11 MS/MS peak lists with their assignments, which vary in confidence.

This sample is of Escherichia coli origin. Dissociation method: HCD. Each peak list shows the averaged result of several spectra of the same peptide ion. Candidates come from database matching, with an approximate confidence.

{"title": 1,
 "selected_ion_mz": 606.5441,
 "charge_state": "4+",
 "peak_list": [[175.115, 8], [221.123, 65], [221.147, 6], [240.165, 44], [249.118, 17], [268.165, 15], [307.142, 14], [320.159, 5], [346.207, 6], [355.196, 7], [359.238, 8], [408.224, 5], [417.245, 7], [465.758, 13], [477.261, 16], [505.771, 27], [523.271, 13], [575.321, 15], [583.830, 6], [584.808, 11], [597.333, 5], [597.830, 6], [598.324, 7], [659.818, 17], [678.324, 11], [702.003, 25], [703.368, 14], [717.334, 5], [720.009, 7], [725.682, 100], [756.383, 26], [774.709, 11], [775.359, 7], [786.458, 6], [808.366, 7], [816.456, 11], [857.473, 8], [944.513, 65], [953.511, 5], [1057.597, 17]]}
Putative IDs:
1. TFAANTIRDN(+0.98)GTDDQTRADIAR (95%)
Elemental formula: C98H159N33O39
Share of listed intensity explained: 31%
Protein match: tRNA N6-adenosine threonylcarbamoyltransferase (tsaD, P05852)
Fragment annotation: [(320.159, "b3"), (359.238, "y3"), (465.758, "y8^2"), (523.271, "y9^2"), (659.818, "y12^2"), (678.324, "y18^3"), (702.003, "y19^3"), (717.334, "y13^2"), (725.682, "y20^3"), (774.709, "y21^3")]

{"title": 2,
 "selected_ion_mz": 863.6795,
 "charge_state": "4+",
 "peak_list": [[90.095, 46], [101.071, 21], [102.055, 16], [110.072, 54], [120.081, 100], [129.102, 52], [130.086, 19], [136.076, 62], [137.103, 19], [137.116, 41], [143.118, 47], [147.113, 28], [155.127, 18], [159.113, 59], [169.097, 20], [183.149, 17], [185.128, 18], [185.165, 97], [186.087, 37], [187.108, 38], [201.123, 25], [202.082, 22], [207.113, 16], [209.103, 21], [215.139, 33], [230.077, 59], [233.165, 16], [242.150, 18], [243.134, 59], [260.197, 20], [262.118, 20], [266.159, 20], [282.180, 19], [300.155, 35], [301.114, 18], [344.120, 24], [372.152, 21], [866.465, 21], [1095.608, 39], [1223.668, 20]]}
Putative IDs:
1. SVAN(+0.98)SQDIDLVVDAN(+0.98)AVAYNSSDVKDITADVLK (25%)
2. SVAN(+0.98)SQDIDLVVDANAVAYN(+0.98)SSDVKDITADVLK (20%)
3. SVANSQDIDLVVDAN(+0.98)AVAYN(+0.98)SSDVKDITADVLK (15%)
4. none of these (40%)
The fragments leave the site open.
Fragment annotation, assuming the first: [(101.071, "Q immonium"), (129.102, "y1-H2O"), (130.086, "y1-NH3"), (136.076, "Y immonium"), (147.113, "y1"), (159.113, "a2"), (169.097, "b2-H2O"), (187.108, "b2"), (260.197, "y2")]

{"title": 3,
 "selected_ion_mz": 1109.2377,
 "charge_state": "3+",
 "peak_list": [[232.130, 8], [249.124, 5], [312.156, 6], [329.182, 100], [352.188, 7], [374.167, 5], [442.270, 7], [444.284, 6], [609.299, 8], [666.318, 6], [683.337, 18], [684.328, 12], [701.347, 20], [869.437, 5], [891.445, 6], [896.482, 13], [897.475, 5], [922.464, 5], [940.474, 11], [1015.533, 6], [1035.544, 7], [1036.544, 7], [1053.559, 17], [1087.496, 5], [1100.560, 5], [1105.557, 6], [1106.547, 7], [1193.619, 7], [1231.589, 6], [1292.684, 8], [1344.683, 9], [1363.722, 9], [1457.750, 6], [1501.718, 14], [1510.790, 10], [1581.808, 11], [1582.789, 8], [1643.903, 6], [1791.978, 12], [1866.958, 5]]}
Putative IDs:
1. TIATENAPAAIGPYVQGVDLGN(+0.98)MIITSGQIPVN (90%)
Elemental formula: C146H237N37O49S
Share of listed intensity explained: 53%
Protein match: 2-iminobutanoate/2-iminopropanoate deaminase (ridA, P0AF93)
Fragment annotation: [(232.130, "y2"), (312.156, "y3-NH3"), (329.182, "y3"), (374.167, "TSGQ internal"), (442.270, "y4"), (683.337, "b7-H2O"), (701.347, "b7"), (869.437, "b9"), (922.464, "b10-H2O"), (940.474, "b10"), (1035.544, "b11-H2O"), (1036.544, "b11-H2O M+1"), (1053.559, "b11"), (1344.683, "y13")]

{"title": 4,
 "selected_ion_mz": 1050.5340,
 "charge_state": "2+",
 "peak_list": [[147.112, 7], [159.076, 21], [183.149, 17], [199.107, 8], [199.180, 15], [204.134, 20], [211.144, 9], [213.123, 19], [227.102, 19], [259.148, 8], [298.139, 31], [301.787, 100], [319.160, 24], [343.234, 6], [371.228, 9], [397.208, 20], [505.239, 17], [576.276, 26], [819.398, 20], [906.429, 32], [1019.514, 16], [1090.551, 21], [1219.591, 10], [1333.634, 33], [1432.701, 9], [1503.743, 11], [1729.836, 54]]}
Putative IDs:
1. TGVLPEAVNEALSGSVAWDGK (99%)
Elemental formula: C92H146N24O32
Share of listed intensity explained: 76%
Protein match: Intermembrane phospholipid transporter YhdP (yhdP, P46474)
Fragment annotation: [(147.112, "y1"), (159.076, "b2"), (183.149, "LP-CO internal"), (199.107, "PE-CO internal"), (204.134, "y2"), (211.144, "LP internal"), (227.102, "PE internal"), (298.139, "PEA internal"), (319.160, "y3"), (343.234, "a4"), (371.228, "b4"), (397.208, "PEAV internal"), (505.239, "y4"), (576.276, "y5"), (819.398, "y8"), (906.429, "y9"), (1019.514, "y10"), (1090.551, "y11"), (1219.591, "y12"), (1333.634, "y13"), (1432.701, "y14"), (1503.743, "y15"), (1729.836, "y17")]

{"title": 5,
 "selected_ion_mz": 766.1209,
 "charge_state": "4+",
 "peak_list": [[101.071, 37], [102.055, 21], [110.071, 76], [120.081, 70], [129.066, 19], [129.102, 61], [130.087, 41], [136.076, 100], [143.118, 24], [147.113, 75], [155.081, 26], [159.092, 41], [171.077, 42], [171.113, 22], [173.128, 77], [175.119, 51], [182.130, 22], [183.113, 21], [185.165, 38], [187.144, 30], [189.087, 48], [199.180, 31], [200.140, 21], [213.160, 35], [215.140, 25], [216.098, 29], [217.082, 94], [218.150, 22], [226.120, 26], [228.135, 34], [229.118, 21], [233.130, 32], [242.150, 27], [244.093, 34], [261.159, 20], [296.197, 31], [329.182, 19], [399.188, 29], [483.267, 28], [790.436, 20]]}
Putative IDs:
1. TDLSLLNELQQHC(+57.02)DFPM(+15.99)VNHAVHQAK (60%)
2. none of these (40%)
Fragment annotation: [(101.071, "Q immonium"), (102.055, "E immonium"), (110.071, "H immonium"), (120.081, "F immonium"), (129.102, "y1-H2O"), (130.087, "y1-NH3"), (147.113, "y1"), (189.087, "a2"), (200.140, "y2-H2O"), (217.082, "b2"), (218.150, "y2"), (329.182, "y3-NH3"), (399.188, "b4-H2O"), (483.267, "y4"), (790.436, "y7")]

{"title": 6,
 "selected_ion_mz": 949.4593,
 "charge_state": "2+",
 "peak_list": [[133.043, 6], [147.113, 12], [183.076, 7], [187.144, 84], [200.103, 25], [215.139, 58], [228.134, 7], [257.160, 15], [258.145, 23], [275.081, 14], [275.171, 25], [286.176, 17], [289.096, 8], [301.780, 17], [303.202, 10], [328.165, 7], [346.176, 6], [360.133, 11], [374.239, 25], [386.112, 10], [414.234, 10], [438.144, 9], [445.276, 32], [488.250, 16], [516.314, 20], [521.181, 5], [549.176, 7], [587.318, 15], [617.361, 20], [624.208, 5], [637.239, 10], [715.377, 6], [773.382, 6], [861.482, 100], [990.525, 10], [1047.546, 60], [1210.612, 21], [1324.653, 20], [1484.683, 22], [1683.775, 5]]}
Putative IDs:
1. TIAQC(+57.02)NYGEPFTAAVQK (99%)
Elemental formula: C83H128N22O27S
Share of listed intensity explained: 89%
Protein match: Imidazole glycerol phosphate synthase subunit HisH (hisH, P60595)
Fragment annotation: [(133.043, "C(cam) immonium"), (147.113, "y1"), (187.144, "a2"), (200.103, "AQ internal"), (215.139, "b2"), (228.134, "VQ internal"), (257.160, "y2-H2O"), (258.145, "y2-NH3"), (275.081, "C(+57.02)N internal"), (275.171, "y2"), (286.176, "b3"), (289.096, "QC(+57.02) internal"), (328.165, "PFT-H2O internal"), (346.176, "PFT internal"), (360.133, "AQC(+57.02) internal"), (374.239, "y3"), (414.234, "b4"), (438.144, "C(+57.02)NY internal"), (445.276, "y4"), (488.250, "PFTAA internal"), (516.314, "y5"), (587.318, "PFTAAV internal"), (617.361, "y6"), (861.482, "y8"), (990.525, "y9"), (1047.546, "y10"), (1210.612, "y11"), (1324.653, "y12"), (1484.683, "y13"), (1683.775, "y15")]

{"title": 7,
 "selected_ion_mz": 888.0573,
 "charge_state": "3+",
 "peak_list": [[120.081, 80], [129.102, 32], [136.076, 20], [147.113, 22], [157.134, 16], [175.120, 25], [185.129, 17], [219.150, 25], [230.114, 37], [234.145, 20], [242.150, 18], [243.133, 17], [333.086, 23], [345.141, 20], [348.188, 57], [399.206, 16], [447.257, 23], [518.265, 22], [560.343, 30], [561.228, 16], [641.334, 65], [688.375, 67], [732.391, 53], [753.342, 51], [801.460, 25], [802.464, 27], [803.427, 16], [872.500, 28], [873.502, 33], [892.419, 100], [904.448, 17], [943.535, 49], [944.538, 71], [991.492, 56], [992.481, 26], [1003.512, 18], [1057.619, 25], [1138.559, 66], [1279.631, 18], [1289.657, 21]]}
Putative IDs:
1. TQDSFSVDDN(+0.98)GSGNVFVC(+57.02)GDLVNSK (75%)
2. TQDSFSVDDNGSGN(+0.98)VFVC(+57.02)GDLVNSK (15%)
The fragments leave the site open.
Fragment annotation, assuming the first: [(120.081, "F immonium"), (129.102, "y1-H2O"), (147.113, "y1"), (230.114, "b2"), (234.145, "y2"), (333.086, "C(+57.02)GD internal"), (345.141, "b3"), (348.188, "y3"), (447.257, "y4"), (560.343, "y5"), (561.228, "b5-H2O"), (732.391, "y7"), (892.419, "y8"), (991.492, "y9"), (992.481, "y9 M+1"), (1138.559, "y10")]

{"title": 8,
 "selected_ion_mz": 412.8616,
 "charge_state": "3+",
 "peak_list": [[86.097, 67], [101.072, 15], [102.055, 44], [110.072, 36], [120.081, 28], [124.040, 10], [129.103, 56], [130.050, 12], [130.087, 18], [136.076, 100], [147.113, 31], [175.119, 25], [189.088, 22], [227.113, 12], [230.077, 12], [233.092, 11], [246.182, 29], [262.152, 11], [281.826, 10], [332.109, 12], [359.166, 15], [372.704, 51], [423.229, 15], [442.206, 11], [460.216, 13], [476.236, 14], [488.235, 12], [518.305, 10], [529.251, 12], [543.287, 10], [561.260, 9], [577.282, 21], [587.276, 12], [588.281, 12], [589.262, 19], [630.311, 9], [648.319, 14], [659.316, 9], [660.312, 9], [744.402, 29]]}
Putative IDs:
1. SRN(+0.98)TEATDDVK (99%)
Elemental formula: C48H81N15O23
Share of listed intensity explained: 38%
Protein match: Iron-sulfur cluster assembly protein SufB (sufB, P77522)
Fragment annotation: [(102.055, "E immonium"), (129.103, "y1-H2O"), (130.087, "y1-NH3"), (147.113, "y1"), (227.113, "b2-NH3"), (246.182, "y2"), (332.109, "TDD internal"), (359.166, "b3"), (442.206, "b4-H2O"), (460.216, "b4"), (476.236, "y4"), (561.260, "a5"), (577.282, "y5"), (589.262, "b5"), (630.311, "y6-H2O"), (648.319, "y6")]

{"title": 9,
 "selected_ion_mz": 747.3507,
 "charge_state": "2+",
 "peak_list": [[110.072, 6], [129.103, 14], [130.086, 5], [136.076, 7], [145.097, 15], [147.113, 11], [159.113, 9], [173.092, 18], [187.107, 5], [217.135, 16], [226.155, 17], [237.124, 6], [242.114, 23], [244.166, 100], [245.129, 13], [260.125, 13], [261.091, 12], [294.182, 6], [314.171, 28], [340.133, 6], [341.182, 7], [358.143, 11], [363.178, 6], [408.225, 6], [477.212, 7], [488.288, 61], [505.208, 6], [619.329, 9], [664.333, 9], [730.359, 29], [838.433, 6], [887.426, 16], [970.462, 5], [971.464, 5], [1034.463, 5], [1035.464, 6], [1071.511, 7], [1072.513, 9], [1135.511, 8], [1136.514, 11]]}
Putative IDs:
1. TASVTM(+15.99)GGTTYNFK (99%)
Elemental formula: C64H100N16O23S
Share of listed intensity explained: 35%
Fragment annotation: [(129.103, "y1-H2O"), (130.086, "y1-NH3"), (136.076, "Y immonium"), (145.097, "a2"), (147.113, "y1"), (173.092, "b2"), (242.114, "b3-H2O"), (260.125, "b3"), (294.182, "y2"), (341.182, "b4-H2O"), (408.225, "y3"), (887.426, "y8"), (970.462, "y9-CH4SO"), (971.464, "y9-CH4SO M+1"), (1034.463, "y9"), (1035.464, "y9 M+1"), (1071.511, "y10-CH4SO"), (1072.513, "y10-CH4SO M+1"), (1135.511, "y10"), (1136.514, "b12-CH4SO")]

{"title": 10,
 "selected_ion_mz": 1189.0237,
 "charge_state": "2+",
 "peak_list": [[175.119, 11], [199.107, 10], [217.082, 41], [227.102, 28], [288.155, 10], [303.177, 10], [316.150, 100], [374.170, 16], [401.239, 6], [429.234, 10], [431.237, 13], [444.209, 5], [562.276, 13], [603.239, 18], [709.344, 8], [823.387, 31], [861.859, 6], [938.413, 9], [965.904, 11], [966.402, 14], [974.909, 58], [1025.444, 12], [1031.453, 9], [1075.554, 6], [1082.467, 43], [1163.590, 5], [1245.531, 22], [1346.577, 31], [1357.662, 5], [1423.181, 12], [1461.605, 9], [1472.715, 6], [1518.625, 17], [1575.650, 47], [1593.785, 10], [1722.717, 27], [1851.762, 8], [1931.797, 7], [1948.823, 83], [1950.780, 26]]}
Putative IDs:
1. TDVLPEFGGDTYGSDNFMQQR (99%)
Elemental formula: C102H149N27O37S
Share of listed intensity explained: 90%
Protein match: Outer membrane porin C (ompC, P06996)
Fragment annotation: [(175.119, "y1"), (199.107, "PE-CO internal"), (217.082, "b2"), (227.102, "PE internal"), (288.155, "a3"), (303.177, "y2"), (316.150, "b3"), (374.170, "PEF internal"), (401.239, "a4"), (429.234, "b4"), (431.237, "y3"), (562.276, "y4"), (603.239, "PEFGGD internal"), (709.344, "y5"), (823.387, "y6"), (861.859, "y15^2"), (938.413, "y7"), (965.904, "y17-H2O^2"), (966.402, "y17-NH3^2"), (974.909, "y17^2"), (1025.444, "y8"), (1082.467, "y9"), (1245.531, "y10"), (1346.577, "y11"), (1461.605, "y12"), (1518.625, "y13"), (1575.650, "y14"), (1722.717, "y15"), (1851.762, "y16"), (1931.797, "y17-NH3"), (1948.823, "y17")]

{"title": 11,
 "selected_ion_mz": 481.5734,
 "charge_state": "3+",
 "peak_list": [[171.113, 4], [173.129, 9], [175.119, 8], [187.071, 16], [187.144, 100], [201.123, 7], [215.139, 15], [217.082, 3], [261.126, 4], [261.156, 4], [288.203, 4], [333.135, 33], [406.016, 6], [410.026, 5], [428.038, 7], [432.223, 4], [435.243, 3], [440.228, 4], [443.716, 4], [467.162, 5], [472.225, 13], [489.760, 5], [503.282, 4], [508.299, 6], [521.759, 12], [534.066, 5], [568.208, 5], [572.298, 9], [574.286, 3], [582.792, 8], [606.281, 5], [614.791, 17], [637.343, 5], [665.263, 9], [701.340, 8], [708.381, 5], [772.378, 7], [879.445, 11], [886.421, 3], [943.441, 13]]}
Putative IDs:
1. TLGEVGNAEHM(+15.99)LR (99%)
Elemental formula: C59H99N19O21S
Share of listed intensity explained: 73%
Protein match: Large ribosomal subunit protein uL2 (rplB, P60422)
Fragment annotation: [(171.113, "LG internal"), (175.119, "y1"), (187.071, "GE internal"), (187.144, "a2"), (215.139, "b2"), (261.126, "M(+15.99)L internal"), (288.203, "y2"), (435.243, "y3"), (440.228, "y8-CH4SO^2"), (443.716, "y7^2"), (472.225, "y8^2"), (489.760, "y9-CH4SO^2"), (508.299, "y4-CH4SO"), (521.759, "y9^2"), (572.298, "y4"), (582.792, "y11-CH4SO^2"), (606.281, "y11-NH3^2"), (614.791, "y11^2"), (637.343, "y5-CH4SO"), (701.340, "y5"), (708.381, "y6-CH4SO"), (772.378, "y6"), (879.445, "y8-CH4SO"), (886.421, "y7"), (943.441, "y8")]